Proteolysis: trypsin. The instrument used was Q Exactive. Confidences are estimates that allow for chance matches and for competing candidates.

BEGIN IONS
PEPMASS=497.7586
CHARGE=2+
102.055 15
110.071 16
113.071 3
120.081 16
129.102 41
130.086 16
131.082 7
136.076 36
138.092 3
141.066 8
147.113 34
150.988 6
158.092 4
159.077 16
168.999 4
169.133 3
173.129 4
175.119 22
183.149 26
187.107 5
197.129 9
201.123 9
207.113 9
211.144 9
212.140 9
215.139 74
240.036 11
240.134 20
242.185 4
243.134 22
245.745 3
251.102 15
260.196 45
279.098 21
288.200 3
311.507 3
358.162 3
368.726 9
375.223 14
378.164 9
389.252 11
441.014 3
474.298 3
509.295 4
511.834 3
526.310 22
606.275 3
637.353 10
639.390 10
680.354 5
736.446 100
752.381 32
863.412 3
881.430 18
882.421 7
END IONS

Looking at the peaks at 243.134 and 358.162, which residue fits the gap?
The gap comes to 115.028. The residue that fits is aspartate (D), residue mass 115.027.

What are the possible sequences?
LEDYVDLK (prob. 0.99)

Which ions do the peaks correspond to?
147.11: y1 | 260.20: y2 | 375.22: y3 | 474.30: y4 | 637.35: y5 | 752.38: y6 | 881.43: y7 | 243.13: b2 | 358.16: b3 | 129.10: y1-18 | 130.09: y1-17 | 242.19: y2-18 | 863.41: y7-18 | 215.14: a2 | 378.16: int. DYV | 102.06: Imm-E | 136.08: Imm-Y

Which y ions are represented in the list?
y1, y2, y3, y4, y5, y6 and y7.

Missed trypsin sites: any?
Zero.